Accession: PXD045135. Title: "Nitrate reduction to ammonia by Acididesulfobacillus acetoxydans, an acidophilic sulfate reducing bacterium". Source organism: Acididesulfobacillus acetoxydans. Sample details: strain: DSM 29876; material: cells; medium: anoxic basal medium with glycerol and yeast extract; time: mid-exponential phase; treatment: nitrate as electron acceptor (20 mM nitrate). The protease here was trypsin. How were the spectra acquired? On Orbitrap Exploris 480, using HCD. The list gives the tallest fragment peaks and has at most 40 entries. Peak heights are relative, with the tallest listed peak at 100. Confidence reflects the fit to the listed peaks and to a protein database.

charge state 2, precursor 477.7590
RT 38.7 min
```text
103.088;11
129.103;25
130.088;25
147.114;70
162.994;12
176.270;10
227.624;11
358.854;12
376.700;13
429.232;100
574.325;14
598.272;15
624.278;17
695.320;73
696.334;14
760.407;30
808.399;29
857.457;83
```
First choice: PPWNEAIK
Certainty: 99%
Elemental formula: C45H67N11O12
Monoisotopic mass: 953.4971 Da
Precursor error: +6.7 ppm
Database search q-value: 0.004
Organism: Acididesulfobacillus acetoxydans
Observed mass: 953.503 Da
Peptide ends: one end was not made by the enzyme
Fragment assignments:
```text
103.088;11 = unassigned
129.103;25 = y1-H2O
130.088;25 = y1-NH3
147.114;70 = y1
162.994;12 = unassigned
176.270;10 = unassigned
227.624;11 = unassigned
358.854;12 = unassigned
376.700;13 = unassigned
429.232;100 = y7++
574.325;14 = y5
598.272;15 = unassigned
624.278;17 = b5
695.320;73 = b6
696.334;14 = unassigned
760.407;30 = y6
808.399;29 = b7
857.457;83 = y7
```